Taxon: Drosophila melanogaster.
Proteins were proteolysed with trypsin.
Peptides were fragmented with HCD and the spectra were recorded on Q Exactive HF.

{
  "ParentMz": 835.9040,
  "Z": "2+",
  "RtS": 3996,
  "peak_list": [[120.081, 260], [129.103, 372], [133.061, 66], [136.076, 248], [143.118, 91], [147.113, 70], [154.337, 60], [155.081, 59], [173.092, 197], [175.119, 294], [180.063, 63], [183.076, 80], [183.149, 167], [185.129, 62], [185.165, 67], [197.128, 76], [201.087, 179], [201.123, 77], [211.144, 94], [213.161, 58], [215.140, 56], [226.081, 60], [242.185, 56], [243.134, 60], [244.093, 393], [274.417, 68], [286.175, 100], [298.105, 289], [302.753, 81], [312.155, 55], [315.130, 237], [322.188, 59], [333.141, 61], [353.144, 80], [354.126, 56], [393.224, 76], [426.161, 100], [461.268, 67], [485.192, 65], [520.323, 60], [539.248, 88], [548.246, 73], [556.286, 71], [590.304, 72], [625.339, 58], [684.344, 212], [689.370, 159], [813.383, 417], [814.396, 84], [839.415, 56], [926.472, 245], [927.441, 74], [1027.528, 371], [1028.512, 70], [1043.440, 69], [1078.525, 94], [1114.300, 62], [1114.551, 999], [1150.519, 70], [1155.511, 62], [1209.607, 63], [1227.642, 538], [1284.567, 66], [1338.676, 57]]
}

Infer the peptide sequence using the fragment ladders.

The precursor ion at m/z 835.9040 carries charge 2+, so its neutral mass is 1669.793 Da.

y series, read from the C-terminus, beginning at water plus a proton (19.018):
y1 175.119: +156.101 = R
y2 322.188: +147.069 = F
y3 393.224: +71.036 = A
y4 556.286: +163.062 = Y
y5 684.344: +128.058 = Q
y6 813.383: +129.039 = E
y7 926.472: +113.089 = L/I
y8 1027.528: +101.056 = T
y9 1114.551: +87.023 = S
y10 1227.642: +113.091 = L/I
How far from the last y ion to MH+? 443.16 = a gap, left open

Combined: [443.16 Da]LSTLEQYAFR. These steps give only the mass of each gap. L = Leu or Ile.

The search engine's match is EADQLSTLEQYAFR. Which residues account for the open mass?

The gap of 443.16 is EADQ, calculated 443.165.
Calculated mass 1669.795 Da; observed 1669.793 Da.

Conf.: 99%
Annotation:
y(1) 175.119
y(2) 322.188
y(3) 393.224
y(4) 556.286
y(5) 684.344
y(6) 813.383
y(7) 926.472
y(8) 1027.528
y(9) 1114.551
y(10) 1227.642
b(2) 201.087
y(11)-NH3 1338.676
b(2)-H2O 183.076
b(3)-H2O 298.105
b(4)-H2O 426.161
b(5)-H2O 539.248
a(2) 173.092
int. TL-H2O 197.128
int. LS 201.123
int. TL 215.140
int. LE 243.134
int. DQ 244.093
int. ADQ 315.130
immonium F 120.081
immonium Y 136.076